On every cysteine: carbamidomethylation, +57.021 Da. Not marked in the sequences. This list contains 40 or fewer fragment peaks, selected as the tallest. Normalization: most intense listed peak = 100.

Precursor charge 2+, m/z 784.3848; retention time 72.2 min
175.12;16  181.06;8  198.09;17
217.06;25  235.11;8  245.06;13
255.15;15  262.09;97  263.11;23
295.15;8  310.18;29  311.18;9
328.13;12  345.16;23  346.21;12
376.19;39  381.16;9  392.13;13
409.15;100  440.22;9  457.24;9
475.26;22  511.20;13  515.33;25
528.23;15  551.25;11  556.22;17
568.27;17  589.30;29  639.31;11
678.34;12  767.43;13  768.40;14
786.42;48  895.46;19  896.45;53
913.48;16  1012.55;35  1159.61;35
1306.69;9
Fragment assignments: 346.21 (y3 +QAK); 475.26 (y4 +E); 589.30 (y5 +N); 913.48 (y8 +QPV); 457.24 (y8++); 1012.55 (y9 +V); 1159.61 (y10 +F); 1306.69 (y11 +F); 262.09 (b2 +M[Oxidation]N); 409.15 (b3 +F); 556.22 (b4 +F); 768.40 (y7-NH3); 895.46 (y8-H2O); 896.45 (y8-NH3); 198.09 (b2-CH4SO); 245.06 (b2-NH3); 345.16 (b3-CH4SO); 392.13 (b3-NH3); 381.16 (a3); 528.23 (a4); 295.15 (int(FF)); 440.22 (int(PVNE)); 568.27 (int(PVNEQ)); 639.31 (int(PVNEQA))
First choice: M[Oxidation]NFFVQPVNEQAK (secure)
Formula: C70H106N18O21S; Calculated monoisotopic mass: 1566.7501 Da; Error: +3.2 ppm; Matched intensity: 66%; Backbone bonds with an ion: 7 of 12; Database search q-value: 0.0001; Protein's organism: Bombyx mori

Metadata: Source species: Bombyx mori. Sample details: material: whole animal; time: pupa, day 3 post-pupation; stage: pupa. The peptides come from proteins digested with trypsin. How were the spectra acquired? On Orbitrap Exploris 480, using HCD.